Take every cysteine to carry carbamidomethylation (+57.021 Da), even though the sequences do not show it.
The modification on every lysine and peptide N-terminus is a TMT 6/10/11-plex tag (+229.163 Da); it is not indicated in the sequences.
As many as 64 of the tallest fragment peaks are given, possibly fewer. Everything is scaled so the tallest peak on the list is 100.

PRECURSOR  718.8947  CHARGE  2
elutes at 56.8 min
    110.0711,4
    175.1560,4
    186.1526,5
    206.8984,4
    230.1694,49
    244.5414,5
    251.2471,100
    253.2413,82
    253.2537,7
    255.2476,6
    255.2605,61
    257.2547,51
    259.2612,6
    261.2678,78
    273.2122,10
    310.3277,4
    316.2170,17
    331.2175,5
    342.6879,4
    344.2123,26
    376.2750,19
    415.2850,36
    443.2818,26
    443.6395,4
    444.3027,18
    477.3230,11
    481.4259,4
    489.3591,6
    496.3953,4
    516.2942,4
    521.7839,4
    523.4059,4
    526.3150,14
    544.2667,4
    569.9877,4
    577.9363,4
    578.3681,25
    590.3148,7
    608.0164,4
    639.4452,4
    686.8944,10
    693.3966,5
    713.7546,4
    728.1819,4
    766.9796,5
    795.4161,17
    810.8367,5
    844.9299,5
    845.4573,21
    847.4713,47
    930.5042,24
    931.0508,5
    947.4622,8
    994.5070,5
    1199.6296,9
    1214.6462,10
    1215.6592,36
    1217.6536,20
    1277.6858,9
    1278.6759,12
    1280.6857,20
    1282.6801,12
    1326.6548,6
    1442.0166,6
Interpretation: NVM[Oxidation]PGDTTK
Conf.: secure, 99%
Mass error: +0.1 ppm
Intensity explained: 32%
Backbone bonds with an ion: 7 of 8
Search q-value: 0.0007
Source protein: Outer dense fiber protein 3 (MGAL_10B080979, A0A8B6DGA0)
Protein's organism: Mytilus galloprovincialis
Measured neutral mass: 1435.775 Da
Residues the ladder does not order: P4-G5
Annotation: 230.1694 (whole tag), 847.4713 (y(6)), 415.2850 (a(2)), 443.2818 (b(2)), 344.2123 (b(1)), 578.3681 (y(3)), 930.5042 (y(7)-CH4SO), 376.2750 (y(1)), 795.4161 (b(6)-CH4SO), 316.2170 (a(1)), 526.3150 (b(3)-CH4SO), 477.3230 (y(2)), 686.8944 (precursor-CH4SO²⁺), 590.3148 (b(3)), 994.5070 (y(7)), 693.3966 (y(4))

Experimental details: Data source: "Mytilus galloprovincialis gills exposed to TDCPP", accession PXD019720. Taxon: Mytilus galloprovincialis. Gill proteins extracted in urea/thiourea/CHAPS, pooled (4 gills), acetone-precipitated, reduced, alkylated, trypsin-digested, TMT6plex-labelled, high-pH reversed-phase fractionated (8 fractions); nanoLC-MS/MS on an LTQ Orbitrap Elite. Sample details: run type: fraction series; material: gills; mixed conditions: control, solvent control (acetone) and TDCPP 10 µg/L at 7 and 28 days; extract: high pH reversed-phase peptide fraction; fraction: fraction 4. Protein cleavage by trypsin. The measurements were made on LTQ Orbitrap Elite.